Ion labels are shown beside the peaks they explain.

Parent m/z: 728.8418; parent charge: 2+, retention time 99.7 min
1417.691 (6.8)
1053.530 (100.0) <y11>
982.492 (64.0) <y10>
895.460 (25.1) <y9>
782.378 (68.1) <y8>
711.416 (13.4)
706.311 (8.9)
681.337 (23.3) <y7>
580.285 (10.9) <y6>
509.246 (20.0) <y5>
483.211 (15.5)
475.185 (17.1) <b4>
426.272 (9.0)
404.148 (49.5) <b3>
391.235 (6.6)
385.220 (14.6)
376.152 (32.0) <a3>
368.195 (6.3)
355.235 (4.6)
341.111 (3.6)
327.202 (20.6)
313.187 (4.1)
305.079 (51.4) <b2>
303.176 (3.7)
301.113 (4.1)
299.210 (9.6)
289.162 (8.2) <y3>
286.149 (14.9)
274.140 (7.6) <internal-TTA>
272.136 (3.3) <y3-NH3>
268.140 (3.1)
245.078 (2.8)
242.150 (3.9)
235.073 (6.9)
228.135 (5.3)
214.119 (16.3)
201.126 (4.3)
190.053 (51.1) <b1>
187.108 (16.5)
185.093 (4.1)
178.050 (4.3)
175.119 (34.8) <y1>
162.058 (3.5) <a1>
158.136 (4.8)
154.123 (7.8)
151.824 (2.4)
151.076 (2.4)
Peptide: [+42.0106]-M[+15.9949]DVASITTAGYGGR
Match confidence: firm
Modified residues: acetylation on the N-terminus and oxidation on M1
Theoretical neutral mass: 1455.6664 Da
Error: +1.8 ppm
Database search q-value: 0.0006
Protein match: Cilia- and flagella-associated protein 43 (CHLRE_08g374700v5, A0A2K3DHL8)
Location: 1-14
Species: Chlamydomonas reinhardtii
Neutral mass: 1455.669 Da

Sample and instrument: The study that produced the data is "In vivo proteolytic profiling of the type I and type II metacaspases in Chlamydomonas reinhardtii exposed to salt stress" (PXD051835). The sample was sourced from Chlamydomonas reinhardtii. The study maps in vivo protease substrates of the two metacaspases (type I and type II) of the green alga Chlamydomonas reinhardtii under standard conditions and salt stress. Wild type and each metacaspase mutant were differentially labelled at protein N-termini, mixed 1:1, and N-terminal peptides enriched, giving four mixed samples (two mutants by two conditions). The proteins were cleaved with trypsin. Spectra from Q Exactive HF.